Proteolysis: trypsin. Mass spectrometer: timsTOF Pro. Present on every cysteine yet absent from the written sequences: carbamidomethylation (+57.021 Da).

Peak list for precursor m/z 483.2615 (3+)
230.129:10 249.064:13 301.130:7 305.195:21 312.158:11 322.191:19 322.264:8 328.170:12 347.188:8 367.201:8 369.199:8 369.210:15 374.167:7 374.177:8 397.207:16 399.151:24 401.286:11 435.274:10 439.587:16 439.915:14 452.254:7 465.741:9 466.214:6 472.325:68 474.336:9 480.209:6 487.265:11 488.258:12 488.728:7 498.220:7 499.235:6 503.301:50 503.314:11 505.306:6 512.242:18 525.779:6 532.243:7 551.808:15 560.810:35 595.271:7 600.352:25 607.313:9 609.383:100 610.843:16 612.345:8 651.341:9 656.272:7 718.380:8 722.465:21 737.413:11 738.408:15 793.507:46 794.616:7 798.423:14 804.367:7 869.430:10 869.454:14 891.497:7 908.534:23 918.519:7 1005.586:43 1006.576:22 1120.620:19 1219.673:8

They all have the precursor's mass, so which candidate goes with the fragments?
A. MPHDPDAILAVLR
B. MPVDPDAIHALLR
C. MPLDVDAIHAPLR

Answer: B
Matches among the b and y ions: 1 for A, 14 for B and 1 for C.

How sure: 99%
Peak labels:
305.195	y5++
312.158	int(PVD)
322.191	int(AIH)
328.170	b3+
397.207	int(PDAI)
399.151	int(DPDA)
401.286	y3+
435.274	int(IHAL)
472.325	y4+
488.728	b9++
503.301	y9++
551.808	y10-H2O++
560.810	y10++
595.271	int(PVDPDA)
609.383	y5+
722.465	y6+
793.507	y7+
891.497	y8-NH3+
908.534	y8+
1005.586	y9+
1120.620	y10+
1219.673	y11+